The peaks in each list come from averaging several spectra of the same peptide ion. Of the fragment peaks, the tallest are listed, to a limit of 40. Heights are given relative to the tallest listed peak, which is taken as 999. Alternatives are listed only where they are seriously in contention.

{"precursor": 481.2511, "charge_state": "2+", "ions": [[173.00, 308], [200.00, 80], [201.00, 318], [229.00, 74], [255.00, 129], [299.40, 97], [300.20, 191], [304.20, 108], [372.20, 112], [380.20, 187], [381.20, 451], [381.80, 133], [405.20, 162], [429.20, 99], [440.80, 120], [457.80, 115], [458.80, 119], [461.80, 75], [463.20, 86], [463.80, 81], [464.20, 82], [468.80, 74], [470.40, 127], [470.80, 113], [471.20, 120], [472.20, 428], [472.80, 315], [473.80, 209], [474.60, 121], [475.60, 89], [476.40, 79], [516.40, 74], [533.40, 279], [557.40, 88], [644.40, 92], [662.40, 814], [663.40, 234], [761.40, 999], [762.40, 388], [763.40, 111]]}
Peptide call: SLVEQTER
Probability: 99%
Next best: none
Modifications: none; Theoretical neutral mass: 960.4876 Da; Explained intensity: 63%; Bonds covered: 5 of 7
Peak identities: 173.00 = a2+ | 201.00 = b2+ | 300.20 = b3+ | 304.20 = y2+ | 381.20 = y6++ | 405.20 = y3+ | 429.20 = b4+ | 472.20 = precursor-H2O++ | 516.40 = y4-NH3+ | 533.40 = y4+ | 557.40 = b5+ | 662.40 = y5+ | 663.40 = y5+ iso1 | 761.40 = y6+ | 762.40 = y6+ iso1

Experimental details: Derived from Danio rerio. The experiment used CID for fragmentation. Fragment masses are of low resolution, good to about 0.5 m/z.